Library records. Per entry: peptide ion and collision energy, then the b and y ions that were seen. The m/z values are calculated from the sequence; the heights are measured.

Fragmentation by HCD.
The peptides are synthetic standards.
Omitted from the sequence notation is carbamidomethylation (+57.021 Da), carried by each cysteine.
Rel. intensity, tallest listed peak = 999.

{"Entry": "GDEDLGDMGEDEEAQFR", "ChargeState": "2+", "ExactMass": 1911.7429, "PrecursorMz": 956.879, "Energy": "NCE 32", "x": [173.056,175.119,302.098,322.187,417.125,450.246,521.283,530.209,650.326,702.258,779.368,894.395,1023.438,1080.459,1211.500,1326.527,1383.548,1496.632,1611.659], "i": [200,200,150,160,370,140,300,150,160,30,340,340,130,889,629,280,999,130,30], "annotation": ["b2","y1","b3","y2","b4","y3","y4","b5","y5","b7","y6","y7","y8","y9","y10","y11","y12","y13","y14"]}

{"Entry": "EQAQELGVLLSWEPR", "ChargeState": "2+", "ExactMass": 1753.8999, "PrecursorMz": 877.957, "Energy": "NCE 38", "x": [175.119,258.108,272.172,329.146,401.214,457.204,586.247,587.294,674.326,699.331,787.410,900.494,999.562,1056.584,1169.668,1298.710,1426.769,1497.806], "i": [120,380,999,230,70,40,30,100,340,10,260,440,140,739,380,230,90,100], "annotation": ["y1","b2","y2","b3","y3","b4","b5","y4","y5","b6","y6","y7","y8","y9","y10","y11","y12","y13"]}

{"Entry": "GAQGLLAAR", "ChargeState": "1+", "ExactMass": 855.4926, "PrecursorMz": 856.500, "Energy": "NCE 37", "x": [129.066,175.119,246.156,257.124,314.146,317.193,427.230,430.277,540.314,600.383,611.351], "i": [60,999,100,250,749,130,400,110,90,130,100], "annotation": ["b2","y1","y2","b3","b4","y3","b5","y4","b6","y6","b7"]}

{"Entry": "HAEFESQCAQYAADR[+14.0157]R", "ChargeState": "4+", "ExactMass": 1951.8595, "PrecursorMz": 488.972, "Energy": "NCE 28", "x": [173.121,175.119,209.103,338.146,345.236,351.148,383.204,447.233,482.752,485.214,562.767,614.257,626.796,670.312,701.289], "i": [30,30,160,130,90,30,110,410,599,440,999,330,160,280,110], "annotation": ["y2++","y1","b2","b3","y2","b6++","y6++","y7++","y8++","b4","y9++","b5","y10++","y11++","b6"]}

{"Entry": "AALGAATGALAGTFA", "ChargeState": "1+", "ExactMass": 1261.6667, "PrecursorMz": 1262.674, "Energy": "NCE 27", "x": [313.187,384.224,455.261,556.309,613.330,684.367,797.452,808.420,868.489], "i": [270,280,260,430,579,999,939,240,480], "annotation": ["b4","b5","b6","b7","b8","b9","b10","y9","b11"]}

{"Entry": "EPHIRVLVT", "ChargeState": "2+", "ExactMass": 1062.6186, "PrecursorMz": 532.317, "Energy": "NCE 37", "x": [110.071,120.066,219.134,227.103,317.177,364.162,366.711,419.269,423.253,467.795,472.787,587.388,633.347,700.472,732.415,837.531,845.499,934.583,944.568], "i": [480,659,260,60,20,140,20,699,60,140,60,639,60,999,80,779,120,40,60], "annotation": ["immonium H","y1","y2","b2","b5++","b3","b6++","y7++","b7++","y8++","b8++","y5","b5","y6","b6","y7","b7","y8","b8"]}

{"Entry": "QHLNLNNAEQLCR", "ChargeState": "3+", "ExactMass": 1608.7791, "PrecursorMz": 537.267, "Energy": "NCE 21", "x": [175.119,288.650,335.150,353.171,360.693,388.690,417.714,445.711,448.234,453.233,493.252,502.733,517.754,559.275,576.292,581.784,606.336,705.335,718.341,720.379,776.372,834.422,890.415,905.459,1034.501], "i": [90,110,230,80,80,100,629,80,460,450,70,30,220,90,869,120,100,999,30,170,260,170,80,80,40], "annotation": ["y1","y4++","y2","y5++","b6++","y6++","b7++","y7++","y3","b8++","b4","y8++","b9++","y9++","y4","b10++","b5","y5","b12++","b6","y6","b7","y7","b8","b9"]}